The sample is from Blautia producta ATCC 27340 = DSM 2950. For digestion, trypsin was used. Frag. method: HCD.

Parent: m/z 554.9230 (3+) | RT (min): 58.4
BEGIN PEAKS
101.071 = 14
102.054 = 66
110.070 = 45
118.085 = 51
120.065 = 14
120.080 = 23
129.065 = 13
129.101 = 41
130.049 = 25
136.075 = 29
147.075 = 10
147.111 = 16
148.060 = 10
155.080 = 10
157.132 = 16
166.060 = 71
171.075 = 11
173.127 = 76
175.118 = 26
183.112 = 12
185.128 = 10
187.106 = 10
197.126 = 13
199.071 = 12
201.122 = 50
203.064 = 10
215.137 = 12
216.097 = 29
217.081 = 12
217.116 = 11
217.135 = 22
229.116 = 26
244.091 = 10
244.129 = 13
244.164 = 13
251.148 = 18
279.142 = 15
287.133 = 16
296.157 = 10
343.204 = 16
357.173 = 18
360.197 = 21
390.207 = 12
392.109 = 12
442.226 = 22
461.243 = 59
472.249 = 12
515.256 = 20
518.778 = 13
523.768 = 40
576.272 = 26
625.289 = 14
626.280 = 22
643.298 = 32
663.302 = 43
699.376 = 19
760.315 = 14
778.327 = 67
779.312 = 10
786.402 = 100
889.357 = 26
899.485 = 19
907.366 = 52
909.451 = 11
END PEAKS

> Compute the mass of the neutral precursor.
Neutral mass = 3 × (m/z − 1.00728) = 1661.747 Da.

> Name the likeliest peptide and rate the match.
NTALNELEDSDTANR
Match probability: 98%

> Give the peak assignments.
Imm-E at 102.054, y1 at 175.118, b2-NH3 at 199.071, b2 at 216.097, b3 at 287.133, internal LNE at 357.173, y3 at 360.197, y4 at 461.243, y5 at 576.272, b6-H2O at 625.289, b6-NH3 at 626.280, b6 at 643.298, y6 at 663.302, y7-H2O at 760.315, y7 at 778.327, y8-H2O at 889.357, y8 at 907.366

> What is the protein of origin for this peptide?
Uncharacterized protein (GXM18_17935, A0ABX6JEP0), residues 40 to 54.

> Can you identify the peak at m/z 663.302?
The ion observed at m/z 663.302 is y6. It represents the last 6 residues (SDTANR), charge 1+.

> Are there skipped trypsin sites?
Count: 0.